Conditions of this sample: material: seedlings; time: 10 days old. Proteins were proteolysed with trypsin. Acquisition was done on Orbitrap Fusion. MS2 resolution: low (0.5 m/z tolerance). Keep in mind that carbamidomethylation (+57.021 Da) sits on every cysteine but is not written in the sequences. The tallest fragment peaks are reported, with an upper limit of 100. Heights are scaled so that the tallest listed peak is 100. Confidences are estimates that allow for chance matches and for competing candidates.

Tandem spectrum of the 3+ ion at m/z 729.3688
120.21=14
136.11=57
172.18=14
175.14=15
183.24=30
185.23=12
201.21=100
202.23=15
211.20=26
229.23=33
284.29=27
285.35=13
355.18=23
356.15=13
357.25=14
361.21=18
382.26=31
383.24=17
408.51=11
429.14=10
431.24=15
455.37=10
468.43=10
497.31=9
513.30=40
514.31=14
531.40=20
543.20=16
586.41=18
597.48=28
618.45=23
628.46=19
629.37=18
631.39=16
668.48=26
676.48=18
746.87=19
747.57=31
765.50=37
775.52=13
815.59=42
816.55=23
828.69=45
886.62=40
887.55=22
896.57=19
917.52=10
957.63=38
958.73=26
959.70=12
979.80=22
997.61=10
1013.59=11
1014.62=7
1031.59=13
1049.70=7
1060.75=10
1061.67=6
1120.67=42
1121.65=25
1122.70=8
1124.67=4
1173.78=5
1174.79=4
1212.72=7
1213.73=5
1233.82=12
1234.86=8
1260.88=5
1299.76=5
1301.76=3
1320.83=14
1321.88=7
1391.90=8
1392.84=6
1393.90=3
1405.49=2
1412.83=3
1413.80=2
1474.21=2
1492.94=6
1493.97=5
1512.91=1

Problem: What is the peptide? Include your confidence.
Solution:
#1 EVGNMYTASLYAAFASLIHK | 0.99

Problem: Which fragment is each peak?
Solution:
| m/z | ion |
|---|---|
| 284.29 | y2 |
| 597.48 | y5 |
| 668.48 | y6 |
| 815.59 | y7 |
| 408.51 | y7^2 |
| 886.62 | y8 |
| 957.63 | y9 |
| 1120.67 | y10 |
| 1233.82 | y11 |
| 1320.83 | y12 |
| 1391.90 | y13 |
| 1492.94 | y14 |
| 746.87 | y14^2 |
| 828.69 | y15^2 |
| 979.80 | y18^2 |
| 229.23 | b2 |
| 531.40 | b5 |
| 211.20 | b2-H2O |
| 382.26 | b4-H2O |
| 513.30 | b5-H2O |
| 1212.72 | b11-NH3 |
| 201.21 | a2 |
| 120.21 | imm F |
| 136.11 | imm Y |
| 816.55 | y7 iso1 |
| 887.55 | y8 iso1 |
| 958.73 | y9 iso1 |
| 1121.65 | y10 iso1 |
| 1213.73 | b11-NH3 iso1 |
| 1234.86 | y11 iso1 |
| 1321.88 | y12 iso1 |
| 1392.84 | y13 iso1 |
| 1493.97 | y14 iso1 |